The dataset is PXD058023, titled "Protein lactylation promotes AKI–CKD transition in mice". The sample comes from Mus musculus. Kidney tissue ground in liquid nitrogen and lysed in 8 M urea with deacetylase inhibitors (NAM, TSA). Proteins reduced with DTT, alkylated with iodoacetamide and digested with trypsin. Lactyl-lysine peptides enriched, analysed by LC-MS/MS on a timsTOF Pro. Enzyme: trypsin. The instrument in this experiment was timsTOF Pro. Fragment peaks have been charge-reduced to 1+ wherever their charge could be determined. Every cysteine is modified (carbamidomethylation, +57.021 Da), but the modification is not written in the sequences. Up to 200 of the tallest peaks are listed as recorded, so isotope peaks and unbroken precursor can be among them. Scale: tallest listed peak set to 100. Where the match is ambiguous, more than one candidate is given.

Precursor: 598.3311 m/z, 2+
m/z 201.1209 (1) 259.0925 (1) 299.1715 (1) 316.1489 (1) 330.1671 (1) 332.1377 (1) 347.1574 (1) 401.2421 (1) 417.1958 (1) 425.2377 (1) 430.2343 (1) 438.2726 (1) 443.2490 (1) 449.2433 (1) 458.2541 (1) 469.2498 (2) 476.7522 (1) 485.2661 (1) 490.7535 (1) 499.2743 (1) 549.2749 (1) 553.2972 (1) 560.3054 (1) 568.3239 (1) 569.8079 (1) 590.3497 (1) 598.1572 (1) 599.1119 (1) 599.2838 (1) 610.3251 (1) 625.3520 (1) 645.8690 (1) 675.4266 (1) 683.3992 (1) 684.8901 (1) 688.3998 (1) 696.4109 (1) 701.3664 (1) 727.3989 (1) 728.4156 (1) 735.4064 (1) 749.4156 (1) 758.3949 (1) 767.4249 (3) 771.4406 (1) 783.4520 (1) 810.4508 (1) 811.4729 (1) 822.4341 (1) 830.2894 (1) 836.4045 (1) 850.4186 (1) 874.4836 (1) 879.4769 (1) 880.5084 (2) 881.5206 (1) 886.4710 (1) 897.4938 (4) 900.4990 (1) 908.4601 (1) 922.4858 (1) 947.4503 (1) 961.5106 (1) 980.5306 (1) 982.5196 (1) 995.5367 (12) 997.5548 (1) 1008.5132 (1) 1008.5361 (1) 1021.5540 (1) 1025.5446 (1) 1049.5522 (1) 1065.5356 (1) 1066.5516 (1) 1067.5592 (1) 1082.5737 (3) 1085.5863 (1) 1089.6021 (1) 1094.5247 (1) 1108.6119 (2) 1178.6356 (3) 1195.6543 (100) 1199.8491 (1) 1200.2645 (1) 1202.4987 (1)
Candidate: SIDLKDK[hydroxyisobutyryl]YK
Certainty: 0.55
Runners-up: SIDLK[hydroxyisobutyryl]DKYK (confidence 0.30); another sequence or form (confidence 0.15)
The doubt is over which residue is modified.
Protein: 60 kDa heat shock protein, mitochondrial (Hspd1, P63038); Protein positions: 83-91; Neutral mass: 1194.648 Da
Ion assignments for the first candidate: 1195.6543: precursor, 995.5367: y7, 767.4249: y5, 880.5084: y6, 1108.6119: y8, 1049.5522: b8, 316.1489: b3, 1021.5540: a8, 749.4156: y5-H2O, 201.1209: b2